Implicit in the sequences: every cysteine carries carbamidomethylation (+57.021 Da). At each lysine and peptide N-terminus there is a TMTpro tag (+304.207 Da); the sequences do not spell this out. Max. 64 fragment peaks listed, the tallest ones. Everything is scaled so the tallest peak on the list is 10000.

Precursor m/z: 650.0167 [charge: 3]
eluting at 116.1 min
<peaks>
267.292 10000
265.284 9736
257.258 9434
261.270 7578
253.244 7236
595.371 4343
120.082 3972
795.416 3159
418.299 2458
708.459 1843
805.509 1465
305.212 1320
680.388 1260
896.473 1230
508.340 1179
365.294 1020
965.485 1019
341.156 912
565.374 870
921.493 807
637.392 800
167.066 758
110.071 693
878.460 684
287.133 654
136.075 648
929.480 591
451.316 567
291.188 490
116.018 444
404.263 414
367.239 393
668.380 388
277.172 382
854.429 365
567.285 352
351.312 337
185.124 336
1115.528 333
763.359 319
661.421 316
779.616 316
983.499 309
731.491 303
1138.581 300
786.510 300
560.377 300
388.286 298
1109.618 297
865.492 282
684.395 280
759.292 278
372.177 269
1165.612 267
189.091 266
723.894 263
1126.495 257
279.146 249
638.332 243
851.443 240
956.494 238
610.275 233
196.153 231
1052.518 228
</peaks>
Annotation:
120.082  Imm-F
305.212  cleaved tag
418.299  b1
451.316  y1
508.340  y2
565.374  b2
595.371  y3
680.388  b3
708.459  y4
795.416  b4
805.509  y5
878.460  b5-H2O
896.473  b5
965.485  b6-H2O
983.499  b6
Proposed peptide: IFDDTSCPLSGK (confidence 99%)
Calculated monoisotopic mass: 1947.0269 Da | Error: +0.7 ppm | Intensity explained: 29% | Bond coverage: 11 of 11 | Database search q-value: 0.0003 | Protein: Choline transporter-like protein (Slc44a2, A0A9J7GVS2) | Precursor neutral mass: 1947.028 Da

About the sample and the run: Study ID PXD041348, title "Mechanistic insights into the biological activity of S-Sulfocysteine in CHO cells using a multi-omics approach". The sample was obtained from Cricetulus griseus. Recorded for this sample: run type: fraction series; strain: CHO-K1 GS; material: cells; extract: tryptic peptides, high pH reversed-phase fraction; fraction: fraction 3. Protease for the digest: trypsin. Mass spectrometer used: timsTOF Pro.